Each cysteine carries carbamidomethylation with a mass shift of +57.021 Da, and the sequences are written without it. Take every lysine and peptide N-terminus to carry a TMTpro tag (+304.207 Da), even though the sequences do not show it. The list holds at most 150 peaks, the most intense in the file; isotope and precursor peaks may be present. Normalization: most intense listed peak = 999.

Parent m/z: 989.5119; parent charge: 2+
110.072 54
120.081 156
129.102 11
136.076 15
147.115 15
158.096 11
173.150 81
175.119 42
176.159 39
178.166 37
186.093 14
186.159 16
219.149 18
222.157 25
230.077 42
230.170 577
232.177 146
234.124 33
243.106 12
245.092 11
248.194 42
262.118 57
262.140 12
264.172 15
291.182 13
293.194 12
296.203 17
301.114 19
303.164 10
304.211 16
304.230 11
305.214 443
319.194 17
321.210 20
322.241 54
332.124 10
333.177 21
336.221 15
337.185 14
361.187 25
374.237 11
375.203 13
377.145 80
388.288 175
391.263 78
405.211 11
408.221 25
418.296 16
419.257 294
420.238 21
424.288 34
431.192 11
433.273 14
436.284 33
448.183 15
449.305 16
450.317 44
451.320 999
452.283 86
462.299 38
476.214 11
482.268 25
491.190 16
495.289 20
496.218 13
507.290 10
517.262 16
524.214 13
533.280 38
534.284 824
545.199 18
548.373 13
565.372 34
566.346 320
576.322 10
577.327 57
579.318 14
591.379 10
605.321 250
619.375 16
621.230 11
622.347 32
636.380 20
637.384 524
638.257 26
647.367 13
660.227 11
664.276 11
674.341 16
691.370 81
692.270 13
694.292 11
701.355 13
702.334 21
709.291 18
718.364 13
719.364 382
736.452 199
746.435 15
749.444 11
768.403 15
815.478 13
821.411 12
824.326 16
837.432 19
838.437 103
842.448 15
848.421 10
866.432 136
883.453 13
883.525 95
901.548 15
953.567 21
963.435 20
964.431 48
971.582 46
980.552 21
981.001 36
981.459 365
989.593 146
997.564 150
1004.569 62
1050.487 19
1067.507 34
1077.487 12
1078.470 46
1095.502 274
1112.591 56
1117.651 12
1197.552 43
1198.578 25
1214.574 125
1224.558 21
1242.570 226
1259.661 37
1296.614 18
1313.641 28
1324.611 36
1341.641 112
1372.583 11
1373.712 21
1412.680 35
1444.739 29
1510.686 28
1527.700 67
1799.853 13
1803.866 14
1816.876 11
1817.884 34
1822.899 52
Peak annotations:
* 451.320 = y(1) +K
* 566.346 = y(2) +D
* 637.384 = y(3) +A
* 736.452 = y(4) +V
* 883.525 = y(5) +F
* 997.564 = y(6) +N
* 1112.591 = y(7) +D
* 1259.661 = y(8) +F
* 1373.712 = y(9) +N
* 1444.739 = y(10) +A
* 419.257 = b(1) +N
* 534.284 = b(2) +D
* 605.321 = b(3) +A
* 719.364 = b(4) +N
* 866.432 = b(5) +F
* 981.459 = b(6) +D
* 1095.502 = b(7) +N
* 1242.570 = b(8) +F
* 1341.641 = b(9) +V
* 1412.680 = b(10) +A
* 1527.700 = b(11) +D
* 619.375 = y(3)-H2O
* 517.262 = b(2)-NH3
* 701.355 = b(4)-H2O
* 702.334 = b(4)-NH3
* 848.421 = b(5)-H2O
* 964.431 = b(6)-NH3
* 1077.487 = b(7)-H2O
* 1078.470 = b(7)-NH3
* 1224.558 = b(8)-H2O
* 1324.611 = b(9)-NH3
* 1510.686 = b(11)-NH3
* 391.263 = a(1)
* 577.327 = a(3)
* 691.370 = a(4)
* 838.437 = a(5)
* 1067.507 = a(7)
* 1214.574 = a(8)
* 1313.641 = a(9)
* 981.001 = precursor-NH3^2
* 230.077 = DN internal
* 234.124 = NF-CO internal
* 262.118 = NF internal
* 301.114 = DAN internal
* 361.187 = NFV internal
* 377.145 = NFD internal
* 448.183 = DANF internal
* 476.214 = DNFV internal
* 491.190 = NFDN internal
* 524.214 = FDNF internal
* 120.081 = imm F
* 305.214 = tag ion
Interpretation: NDANFDNFVADK - 99%
Calculated monoisotopic mass: 1977.0089 Da | Error: +0.2 ppm | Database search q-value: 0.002 | Termini: one end was not made by the enzyme | Residues the ladder does not order: none

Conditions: The biological material was derived from Homo sapiens. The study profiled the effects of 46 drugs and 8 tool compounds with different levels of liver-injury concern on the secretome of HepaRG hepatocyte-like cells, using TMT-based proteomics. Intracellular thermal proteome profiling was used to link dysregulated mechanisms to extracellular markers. The sample: strain: HepaRG. Digestion of the proteins employed trypsin.